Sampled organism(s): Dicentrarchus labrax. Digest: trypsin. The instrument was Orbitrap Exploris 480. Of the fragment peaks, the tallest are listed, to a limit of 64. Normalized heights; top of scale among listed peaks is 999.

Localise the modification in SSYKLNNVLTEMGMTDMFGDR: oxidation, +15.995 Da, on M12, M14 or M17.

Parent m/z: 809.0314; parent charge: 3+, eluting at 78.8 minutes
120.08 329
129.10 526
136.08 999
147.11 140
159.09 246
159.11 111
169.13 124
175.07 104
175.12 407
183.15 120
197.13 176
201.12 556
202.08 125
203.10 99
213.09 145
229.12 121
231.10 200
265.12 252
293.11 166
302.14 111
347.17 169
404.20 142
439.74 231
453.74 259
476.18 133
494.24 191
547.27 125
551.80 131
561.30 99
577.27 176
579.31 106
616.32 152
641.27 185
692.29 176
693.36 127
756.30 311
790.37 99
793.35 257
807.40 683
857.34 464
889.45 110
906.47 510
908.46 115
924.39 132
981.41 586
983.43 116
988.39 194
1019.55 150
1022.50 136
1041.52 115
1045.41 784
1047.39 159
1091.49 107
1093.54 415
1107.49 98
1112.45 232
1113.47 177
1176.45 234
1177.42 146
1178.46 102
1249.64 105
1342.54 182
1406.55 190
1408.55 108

The ion evidence from y5 at 641.27, y6 at 756.30 and y7 at 857.34 matches a modified M17 and not a modification on M14. The site that agrees with y6 at 756.30, y7 at 857.34 and y9 at 1045.41 is M17 and not M12. The residue carrying it is M17: SSYKLNNVLTEMGMTDM[Oxidation]FGDR.

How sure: 0.99
Peak identities: imm(F) at 120.08, imm(Y) at 136.08, b2 at 175.07, y1 at 175.12, internal TE-CO at 203.10, internal TE-H2O at 213.09, internal TE at 231.10, y3 at 347.17, b7 2+ at 404.20, b8 2+ at 453.74, y4 at 494.24, b10-H2O 2+ at 551.80, y5-CH4SO at 577.27, b11-H2O 2+ at 616.32, y5 at 641.27, b6 at 693.36, y6 at 756.30, b7-NH3 at 790.37, y7-CH4SO at 793.35, b7 at 807.40, y7 at 857.34, b8-NH3 at 889.45, b8 at 906.47, y8-CH4SO at 924.39, y9-CH4SO at 981.41, y8 at 988.39, b9 at 1019.55, y9 at 1045.41, y10-CH4SO at 1112.45, y10 at 1176.45, b11 at 1249.64, y12-CH4SO at 1342.54, y12 at 1406.55